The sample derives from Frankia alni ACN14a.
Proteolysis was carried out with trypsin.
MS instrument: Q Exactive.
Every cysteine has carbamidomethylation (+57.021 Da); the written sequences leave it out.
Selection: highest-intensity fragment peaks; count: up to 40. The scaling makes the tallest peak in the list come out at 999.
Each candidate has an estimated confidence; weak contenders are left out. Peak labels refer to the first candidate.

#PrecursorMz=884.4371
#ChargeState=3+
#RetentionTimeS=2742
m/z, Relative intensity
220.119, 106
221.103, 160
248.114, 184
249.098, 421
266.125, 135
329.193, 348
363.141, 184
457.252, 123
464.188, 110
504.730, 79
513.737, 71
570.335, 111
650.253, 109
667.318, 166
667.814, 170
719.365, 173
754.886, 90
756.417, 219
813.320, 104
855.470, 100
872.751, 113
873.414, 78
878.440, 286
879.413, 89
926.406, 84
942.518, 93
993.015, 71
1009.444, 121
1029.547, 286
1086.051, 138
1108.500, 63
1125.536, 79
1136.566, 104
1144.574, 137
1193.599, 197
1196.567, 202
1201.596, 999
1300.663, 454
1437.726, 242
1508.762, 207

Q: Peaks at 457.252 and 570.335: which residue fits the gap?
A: Spacing 113.083 -> leucine or isoleucine (L/I), residue mass 113.084.

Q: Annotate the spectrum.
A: y3 +PGR 329.193 | y4 +Q 457.252 | y5 +L 570.335 | y6 +W 756.417 | y8 +SV 942.518 | y9 +S 1029.547 | y10 +D 1144.574 | y11 +G 1201.596 | y12 +V 1300.663 | y13 +H 1437.726 | y13 2+ 719.365 | y14 +A 1508.762 | y14 2+ 754.886 | y18 2+ 993.015 | y20 2+ +GE 1086.051 | y21 2+ +T 1136.566 | y22 2+ +N 1193.599 | b2 +QH 266.125 | b2-H2O 248.114 | b2-NH3 249.098 | b3-NH3 363.141 | b4-NH3 464.188 | b6-NH3 650.253 | b7-NH3 813.320 | b8-NH3 926.406 | b9-H2O 2+ 513.737 | b10-H2O 1125.536 | b11-H2O 1196.567 | b12-H2O 2+ 667.318 | b12-NH3 2+ 667.814 | precursor-H2O 3+ 878.440

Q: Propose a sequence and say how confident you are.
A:
1. QHNTGEYLTVAHVGDSSVWLQPGR (0.99)

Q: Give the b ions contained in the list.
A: b2.